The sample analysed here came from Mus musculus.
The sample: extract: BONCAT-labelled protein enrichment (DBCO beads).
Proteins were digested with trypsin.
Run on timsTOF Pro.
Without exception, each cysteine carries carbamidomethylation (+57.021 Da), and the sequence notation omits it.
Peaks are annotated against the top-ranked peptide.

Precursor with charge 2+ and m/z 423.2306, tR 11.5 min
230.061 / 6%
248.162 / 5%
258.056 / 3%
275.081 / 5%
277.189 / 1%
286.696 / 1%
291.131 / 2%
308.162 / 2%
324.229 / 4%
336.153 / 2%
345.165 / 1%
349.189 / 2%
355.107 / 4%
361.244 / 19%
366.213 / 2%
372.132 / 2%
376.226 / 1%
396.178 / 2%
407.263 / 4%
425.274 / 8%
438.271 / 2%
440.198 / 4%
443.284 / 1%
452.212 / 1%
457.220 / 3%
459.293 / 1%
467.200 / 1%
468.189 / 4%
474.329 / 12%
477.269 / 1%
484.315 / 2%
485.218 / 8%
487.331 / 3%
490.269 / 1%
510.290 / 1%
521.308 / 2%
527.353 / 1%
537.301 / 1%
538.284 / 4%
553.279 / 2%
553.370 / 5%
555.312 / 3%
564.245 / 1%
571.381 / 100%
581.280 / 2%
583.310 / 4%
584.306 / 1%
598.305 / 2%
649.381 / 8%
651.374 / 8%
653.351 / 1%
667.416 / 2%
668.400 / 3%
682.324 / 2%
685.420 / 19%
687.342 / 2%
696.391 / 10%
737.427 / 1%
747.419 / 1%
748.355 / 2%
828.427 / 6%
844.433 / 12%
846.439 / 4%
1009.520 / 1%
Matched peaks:
y2 248.162
b2-NH3 258.056
b2 275.081
y5-H2O^2 277.189
PII internal 324.229
b3-NH3 355.107
y3 361.244
b3 372.132
PIIT internal 425.274
NPII internal 438.271
a4 457.220
b4-NH3 468.189
y4 474.329
b4 485.218
y5-H2O 553.370
y5 571.381
b5-NH3 581.280
b5 598.305
y6-H2O 667.416
y6-NH3 668.400
b6-NH3 682.324
y6 685.420
ID: CNPIITK
Confidence: secure, 99%
Modified residues: only the fixed ones | Theoretical neutral mass: 844.4477 Da | Mass error: -1.2 ppm | Bonds covered: 5 of 6 | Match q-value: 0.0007 | Precursor neutral mass: 844.447 Da | Termini: one end was not made by the enzyme | Residues whose order the peaks leave open: T6-K7